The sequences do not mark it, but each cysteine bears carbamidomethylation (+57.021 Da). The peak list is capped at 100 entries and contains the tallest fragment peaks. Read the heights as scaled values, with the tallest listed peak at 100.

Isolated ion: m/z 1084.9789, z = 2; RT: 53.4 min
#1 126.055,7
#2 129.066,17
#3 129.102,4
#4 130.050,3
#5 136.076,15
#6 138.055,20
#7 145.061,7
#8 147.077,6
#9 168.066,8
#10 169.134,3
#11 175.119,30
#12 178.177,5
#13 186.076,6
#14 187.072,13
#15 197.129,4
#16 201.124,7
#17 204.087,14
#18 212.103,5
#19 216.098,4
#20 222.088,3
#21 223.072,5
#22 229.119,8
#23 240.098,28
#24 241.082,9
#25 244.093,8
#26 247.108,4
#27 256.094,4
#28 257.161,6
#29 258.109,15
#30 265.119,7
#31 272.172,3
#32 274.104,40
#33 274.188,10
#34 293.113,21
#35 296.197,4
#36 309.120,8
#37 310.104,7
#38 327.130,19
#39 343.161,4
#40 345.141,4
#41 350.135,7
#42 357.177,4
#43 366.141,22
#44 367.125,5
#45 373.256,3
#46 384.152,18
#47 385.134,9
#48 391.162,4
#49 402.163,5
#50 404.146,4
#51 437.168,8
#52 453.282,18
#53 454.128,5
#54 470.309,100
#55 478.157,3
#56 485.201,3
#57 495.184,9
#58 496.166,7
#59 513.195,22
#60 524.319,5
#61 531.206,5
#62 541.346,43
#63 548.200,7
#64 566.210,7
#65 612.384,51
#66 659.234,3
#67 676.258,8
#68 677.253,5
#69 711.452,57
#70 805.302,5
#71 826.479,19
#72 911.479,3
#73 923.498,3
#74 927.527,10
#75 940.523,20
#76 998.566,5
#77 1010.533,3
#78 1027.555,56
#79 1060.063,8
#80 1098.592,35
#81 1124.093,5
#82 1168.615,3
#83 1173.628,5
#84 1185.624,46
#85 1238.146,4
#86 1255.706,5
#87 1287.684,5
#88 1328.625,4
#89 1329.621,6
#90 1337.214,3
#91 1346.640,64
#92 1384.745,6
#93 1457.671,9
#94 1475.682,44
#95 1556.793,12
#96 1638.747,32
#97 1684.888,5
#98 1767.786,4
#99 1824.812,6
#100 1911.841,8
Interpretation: unassigned
Observed mass: 2167.943 Da

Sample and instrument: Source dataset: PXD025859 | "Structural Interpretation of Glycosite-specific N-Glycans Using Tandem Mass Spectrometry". Enzyme used for proteolysis: trypsin. Instrument used: Orbitrap Fusion Lumos. Fragmentation used: HCD.